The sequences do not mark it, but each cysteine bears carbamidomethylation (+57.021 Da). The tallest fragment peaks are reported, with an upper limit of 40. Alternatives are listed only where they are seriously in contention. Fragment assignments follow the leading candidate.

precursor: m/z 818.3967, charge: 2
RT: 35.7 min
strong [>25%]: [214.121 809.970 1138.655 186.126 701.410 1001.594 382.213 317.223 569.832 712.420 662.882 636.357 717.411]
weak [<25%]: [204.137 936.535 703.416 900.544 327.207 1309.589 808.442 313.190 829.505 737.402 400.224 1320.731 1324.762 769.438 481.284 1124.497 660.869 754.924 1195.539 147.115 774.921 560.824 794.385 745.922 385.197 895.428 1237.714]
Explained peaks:
147.12: y1 +K
794.39: y7
895.43: y8 +T
1124.50: y10 +ND
1195.54: y11 +A
1309.59: y12 +N
214.12: b2 +NV
327.21: b3 +L
186.13: a2
Possible sequences:
  NVLNANDTSGNM[Oxidation]LEK - 99%
Modifications: oxidation on M12
Formula: C65H110N20O27S
Calculated monoisotopic mass: 1634.7570 Da
Error: +13.3 ppm
Intensity explained: 26%
Backbone bonds with an ion: 7 of 14
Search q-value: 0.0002
From protein: Type III restriction-modification system DNA endonuclease res (hsdR, A0A1Z5AXF8)
Organism: Carnobacterium maltaromaticum
Neutral mass: 1634.779 Da
Likely co-fragmented peptide: VNVSVHTAKPGMVIGK/2 at m/z 818.97, with y2 204.14, b3 313.19, y3 317.22, b4 400.22, b6 636.36, y7 701.41, b7 737.40, b8 808.44, y8 829.51, y9 900.54, b9 936.54, y10 1001.59, y11 1138.66, b13 1320.73, y13 1324.76

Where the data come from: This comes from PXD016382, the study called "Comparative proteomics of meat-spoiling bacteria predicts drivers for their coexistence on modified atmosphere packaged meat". Recorded for this sample: material: bacterial cells; medium: meat simulation medium; time: exponential growth phase. Proteins were digested with trypsin. Fragmentation was carried out by HCD, with Q Exactive HF-X as the instrument.